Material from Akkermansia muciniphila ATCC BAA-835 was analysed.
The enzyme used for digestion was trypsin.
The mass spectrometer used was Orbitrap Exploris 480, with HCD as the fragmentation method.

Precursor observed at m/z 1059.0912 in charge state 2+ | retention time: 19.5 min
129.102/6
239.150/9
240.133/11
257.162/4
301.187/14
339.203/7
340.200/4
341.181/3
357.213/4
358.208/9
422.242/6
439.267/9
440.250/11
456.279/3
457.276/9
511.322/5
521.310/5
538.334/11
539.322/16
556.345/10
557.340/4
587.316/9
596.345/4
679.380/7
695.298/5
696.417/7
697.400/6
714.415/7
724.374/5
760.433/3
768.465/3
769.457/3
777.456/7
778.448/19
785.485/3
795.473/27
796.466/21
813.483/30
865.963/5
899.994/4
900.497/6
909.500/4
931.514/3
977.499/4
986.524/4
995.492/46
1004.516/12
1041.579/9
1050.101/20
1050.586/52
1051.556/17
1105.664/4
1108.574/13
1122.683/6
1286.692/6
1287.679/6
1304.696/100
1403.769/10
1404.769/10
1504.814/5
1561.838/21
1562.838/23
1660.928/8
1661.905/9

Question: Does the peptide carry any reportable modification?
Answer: The answer is no.

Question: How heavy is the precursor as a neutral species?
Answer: It is 2116.168 Da, since (m/z − 1.00728) × 2 gives that value.

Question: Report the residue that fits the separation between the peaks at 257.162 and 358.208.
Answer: Measured gap 101.046 versus residue mass 101.048: a match to threonine (T).

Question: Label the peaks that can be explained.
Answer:
| m/z | ion |
|---|---|
| 301.19 | y3+ +PGK |
| 587.32 | y6+ +GTQ |
| 724.37 | y7+ +H |
| 995.49 | y10+ +PSS |
| 1108.57 | y11+ +L |
| 1304.70 | y13+ +PV |
| 1403.77 | y14+ +V |
| 1504.81 | y15+ +T |
| 1561.84 | y16+ +G |
| 257.16 | b2+ +QK |
| 358.21 | b3+ +T |
| 457.28 | b4+ +V |
| 556.35 | b5+ +V |
| 714.42 | b7+ +GT |
| 813.48 | b8+ +V |
| 1122.68 | b11+ +PVL |
| 697.40 | b14++ +PSS |
| 129.10 | y1-H2O+ |
| 1286.69 | y13-H2O+ |
| 1287.68 | y13-NH3+ |
| 239.15 | b2-H2O+ |
| 240.13 | b2-NH3+ |
| 340.20 | b3-H2O+ |
| 341.18 | b3-NH3+ |
| 439.27 | b4-H2O+ |
| 440.25 | b4-NH3+ |
| 538.33 | b5-H2O+ |
| 539.32 | b5-NH3+ |
| 596.35 | b6-NH3+ |
| 795.47 | b8-H2O+ |
| 1105.66 | b11-NH3+ |
| 899.99 | b18-H2O++ |
| 785.49 | a8+ |
| 1050.59 | prec-NH3++ |
| 357.21 | internal TVVG |
| 900.50 | b18-H2O++ iso1 |
| 1404.77 | y14+ iso1 |
| 1562.84 | y16+ iso1 |

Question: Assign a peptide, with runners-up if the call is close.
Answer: QKTVVGTVPVLPSSHGTQPGK [99%]

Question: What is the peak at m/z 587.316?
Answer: m/z 587.316 is labelled y6+, which refers to the last 6 residues (GTQPGK), charge 1+.

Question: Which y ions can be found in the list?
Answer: y3, y6, y7, y10, y11, y13, y14, y15 and y16.